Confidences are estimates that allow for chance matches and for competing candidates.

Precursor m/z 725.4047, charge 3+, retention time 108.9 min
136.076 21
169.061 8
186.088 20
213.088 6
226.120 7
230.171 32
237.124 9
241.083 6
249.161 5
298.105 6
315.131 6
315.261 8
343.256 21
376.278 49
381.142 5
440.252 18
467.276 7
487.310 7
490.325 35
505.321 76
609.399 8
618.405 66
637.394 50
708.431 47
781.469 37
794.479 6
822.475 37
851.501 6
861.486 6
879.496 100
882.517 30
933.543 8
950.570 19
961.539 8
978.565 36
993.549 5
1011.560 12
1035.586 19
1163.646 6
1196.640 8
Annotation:
m/z 879.496: b6
m/z 505.321: y2
m/z 618.405: y3
m/z 637.394: b3
m/z 376.278: y1
m/z 708.431: b4
m/z 781.469: y4
m/z 822.475: b5
m/z 978.565: b7
m/z 490.325: b2
m/z 230.171: whole tag
m/z 882.517: y5
m/z 343.256: b1
m/z 136.076: imm(Y)
m/z 186.088: internal AN
m/z 950.570: a7
m/z 1035.586: b8
m/z 1011.560: y6
m/z 609.399: a3
m/z 1196.640: y8
m/z 961.539: b7-NH3
m/z 315.261: a1
m/z 487.310: y2-H2O
m/z 1163.646: b9
m/z 861.486: b6-H2O
m/z 851.501: a6
m/z 315.131: internal GQE
m/z 794.479: a5
m/z 993.549: y6-H2O
Sequence: (tmt)-LFFANGVGQETYLEK(tmt)
Confidence in the match: high, 99%
Modifications: a TMT 6/10/11-plex tag on the N-terminus and a TMT 6/10/11-plex tag on K15 | Chemical formula: C96[13C]8H158N20[15N]2O28 | Precursor error: +4.5 ppm | Share of listed intensity explained: 90% | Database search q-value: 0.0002 | From protein: Periplasmic solute binding protein (Dhaf_2998, B8FYU8) | Organism: Desulfitobacterium hafniense | Residues the ladder does not order: none

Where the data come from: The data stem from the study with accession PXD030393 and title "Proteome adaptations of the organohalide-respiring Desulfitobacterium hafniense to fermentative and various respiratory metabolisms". Sample source (organism): Desulfitobacterium hafniense DCB-2. Experimental condition: strain: DCB-2; material: cells; extract: OFF-Gel peptide fraction; fraction: 02. Digestion enzyme: trypsin. The fragmentation method was HCD, and the measurements were made on Orbitrap Fusion Lumos.